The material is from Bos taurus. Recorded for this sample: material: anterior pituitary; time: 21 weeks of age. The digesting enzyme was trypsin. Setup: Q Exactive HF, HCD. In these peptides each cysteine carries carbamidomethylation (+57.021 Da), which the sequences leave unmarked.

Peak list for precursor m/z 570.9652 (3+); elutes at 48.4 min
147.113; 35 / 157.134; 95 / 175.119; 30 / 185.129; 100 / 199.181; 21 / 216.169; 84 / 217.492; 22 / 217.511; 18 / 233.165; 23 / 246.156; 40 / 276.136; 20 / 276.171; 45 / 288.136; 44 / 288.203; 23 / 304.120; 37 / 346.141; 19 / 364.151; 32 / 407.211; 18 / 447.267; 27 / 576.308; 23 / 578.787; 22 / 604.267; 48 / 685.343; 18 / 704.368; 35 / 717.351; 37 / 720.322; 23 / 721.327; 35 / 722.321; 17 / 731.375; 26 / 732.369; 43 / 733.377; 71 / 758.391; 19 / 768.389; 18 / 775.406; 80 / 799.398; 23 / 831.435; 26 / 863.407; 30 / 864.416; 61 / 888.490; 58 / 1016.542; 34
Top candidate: IAEYAFQLAQESGRK
Confidence: 0.99
Close rivals: n/a
Modifications: none
Mass error: +0.1 ppm
Bonds covered: 9 of 14
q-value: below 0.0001
From protein: Isocitrate dehydrogenase [NAD] subunit gamma, mitochondrial (IDH3G, Q58CP0)
Protein positions: 199-213
Organism: Bos taurus
Peak identities: {"y1 +K": 147.11, "y4 +SGR": 447.27, "y5 +E": 576.31, "y6 +Q": 704.37, "y7 +A": 775.41, "y8 +L": 888.49, "y9 +Q": 1016.54, "y14^2": 799.40, "b2 +IA": 185.13, "a2": 157.13, "int(AEY-H2O)": 346.14, "int(AEY)": 364.15}